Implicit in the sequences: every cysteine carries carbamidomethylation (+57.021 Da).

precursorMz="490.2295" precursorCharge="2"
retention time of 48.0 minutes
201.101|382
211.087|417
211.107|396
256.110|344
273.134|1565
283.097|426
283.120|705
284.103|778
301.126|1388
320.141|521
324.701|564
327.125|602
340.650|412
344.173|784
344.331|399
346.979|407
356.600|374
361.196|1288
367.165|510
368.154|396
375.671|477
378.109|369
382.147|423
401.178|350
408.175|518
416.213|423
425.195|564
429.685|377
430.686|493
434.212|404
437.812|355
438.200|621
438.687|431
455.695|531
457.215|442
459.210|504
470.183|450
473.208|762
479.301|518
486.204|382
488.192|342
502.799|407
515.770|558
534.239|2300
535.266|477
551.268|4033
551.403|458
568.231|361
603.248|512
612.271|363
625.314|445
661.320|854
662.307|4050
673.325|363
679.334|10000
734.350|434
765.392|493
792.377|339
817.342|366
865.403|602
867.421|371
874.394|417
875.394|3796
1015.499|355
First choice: HYLHHWS (60%)
Matched peaks:
679.33 y5
301.13 b2 +HY
551.27 b4 +LH
874.39 b6 +HW
661.32 y5-H2O
283.12 b2-H2O
273.13 a2

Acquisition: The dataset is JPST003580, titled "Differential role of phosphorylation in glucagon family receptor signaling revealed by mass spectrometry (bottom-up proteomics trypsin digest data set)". Biological source: Homo sapiens. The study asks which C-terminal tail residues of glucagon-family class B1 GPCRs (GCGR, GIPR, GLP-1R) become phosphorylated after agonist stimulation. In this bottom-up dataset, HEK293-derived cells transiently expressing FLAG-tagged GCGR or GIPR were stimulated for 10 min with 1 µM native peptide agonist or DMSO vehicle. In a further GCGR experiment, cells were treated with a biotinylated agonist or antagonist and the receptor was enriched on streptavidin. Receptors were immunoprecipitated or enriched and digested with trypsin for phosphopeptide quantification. Sample conditions: strain: FreeStyle 293-F; material: cells; treatment: glucagon (1-29); dose: 1 µM; time: 10 min. Digestion was done with trypsin.